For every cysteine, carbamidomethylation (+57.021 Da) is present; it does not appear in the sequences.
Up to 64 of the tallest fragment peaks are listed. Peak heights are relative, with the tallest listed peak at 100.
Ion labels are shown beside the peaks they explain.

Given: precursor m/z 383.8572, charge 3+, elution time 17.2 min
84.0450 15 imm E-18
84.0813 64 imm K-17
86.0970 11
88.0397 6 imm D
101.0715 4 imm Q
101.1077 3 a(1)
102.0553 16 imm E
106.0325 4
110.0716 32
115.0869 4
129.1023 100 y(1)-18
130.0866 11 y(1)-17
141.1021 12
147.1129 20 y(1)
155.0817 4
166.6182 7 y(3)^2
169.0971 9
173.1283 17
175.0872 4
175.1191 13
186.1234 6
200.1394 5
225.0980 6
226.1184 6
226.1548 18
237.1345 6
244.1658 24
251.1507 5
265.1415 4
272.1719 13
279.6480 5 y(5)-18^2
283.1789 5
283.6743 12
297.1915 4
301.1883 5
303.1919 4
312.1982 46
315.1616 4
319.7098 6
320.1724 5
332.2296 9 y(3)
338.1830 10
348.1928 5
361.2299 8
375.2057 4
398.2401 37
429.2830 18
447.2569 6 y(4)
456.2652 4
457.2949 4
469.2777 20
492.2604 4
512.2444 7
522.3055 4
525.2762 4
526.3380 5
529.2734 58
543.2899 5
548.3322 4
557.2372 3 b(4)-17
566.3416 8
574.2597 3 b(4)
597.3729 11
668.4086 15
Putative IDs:
* KW[Oxidation]QDEDGKK - 0.35
Neutral mass: 1148.550 Da

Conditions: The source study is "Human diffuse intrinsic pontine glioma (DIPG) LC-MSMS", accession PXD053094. The specimen is from Homo sapiens. Recorded for this sample: material: anti-Flag immunoprecipitate from whole-cell lysate; extract: Flag affinity pull-down, SDS-PAGE gel bands. The digesting enzyme was trypsin. MS2 spectra: HCD, acquired on Q Exactive HF.